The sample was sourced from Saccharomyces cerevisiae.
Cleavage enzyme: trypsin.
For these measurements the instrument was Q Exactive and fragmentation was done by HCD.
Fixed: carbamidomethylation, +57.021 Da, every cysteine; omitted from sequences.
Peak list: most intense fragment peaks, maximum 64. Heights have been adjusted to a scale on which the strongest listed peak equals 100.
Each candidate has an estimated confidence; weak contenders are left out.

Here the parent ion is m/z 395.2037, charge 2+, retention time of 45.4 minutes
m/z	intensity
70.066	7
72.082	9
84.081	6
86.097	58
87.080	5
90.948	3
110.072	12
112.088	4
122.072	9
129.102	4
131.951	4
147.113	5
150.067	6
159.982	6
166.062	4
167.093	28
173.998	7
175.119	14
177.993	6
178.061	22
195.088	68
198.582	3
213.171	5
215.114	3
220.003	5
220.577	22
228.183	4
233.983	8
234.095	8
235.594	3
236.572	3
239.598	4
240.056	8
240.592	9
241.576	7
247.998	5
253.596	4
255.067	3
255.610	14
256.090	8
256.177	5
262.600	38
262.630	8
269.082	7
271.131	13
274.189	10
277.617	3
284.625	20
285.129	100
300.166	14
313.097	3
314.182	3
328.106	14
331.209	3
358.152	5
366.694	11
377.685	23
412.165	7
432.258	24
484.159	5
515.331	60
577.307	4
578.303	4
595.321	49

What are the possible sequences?
1) GHYTVGR, almost certain

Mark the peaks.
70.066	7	unknown
72.082	9	imm V
84.081	6	unknown
86.097	58	unknown
87.080	5	unknown
90.948	3	unknown
110.072	12	imm H
112.088	4	imm R-NH3
122.072	9	unknown
129.102	4	unknown
131.951	4	unknown
147.113	5	unknown
150.067	6	unknown
159.982	6	unknown
166.062	4	unknown
167.093	28	a2
173.998	7	unknown
175.119	14	y1
177.993	6	unknown
178.061	22	unknown
195.088	68	b2
198.582	3	unknown
213.171	5	unknown
215.114	3	y2-NH3
220.003	5	unknown
220.577	22	unknown
228.183	4	unknown
233.983	8	unknown
234.095	8	unknown
235.594	3	unknown
236.572	3	unknown
239.598	4	unknown
240.056	8	unknown
240.592	9	unknown
241.576	7	unknown
247.998	5	unknown
253.596	4	unknown
255.067	3	unknown
255.610	14	unknown
256.090	8	unknown
256.177	5	unknown
262.600	38	unknown
262.630	8	unknown
269.082	7	unknown
271.131	13	unknown
274.189	10	unknown
277.617	3	unknown
284.625	20	unknown
285.129	100	unknown
300.166	14	unknown
313.097	3	unknown
314.182	3	y3-NH3
328.106	14	unknown
331.209	3	y3
358.152	5	b3
366.694	11	y6^2+
377.685	23	unknown
412.165	7	unknown
432.258	24	y4
484.159	5	unknown
515.331	60	unknown
577.307	4	y5-H2O
578.303	4	unknown
595.321	49	y5

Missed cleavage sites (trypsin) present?
None were missed.

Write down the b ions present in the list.
b2 and b3.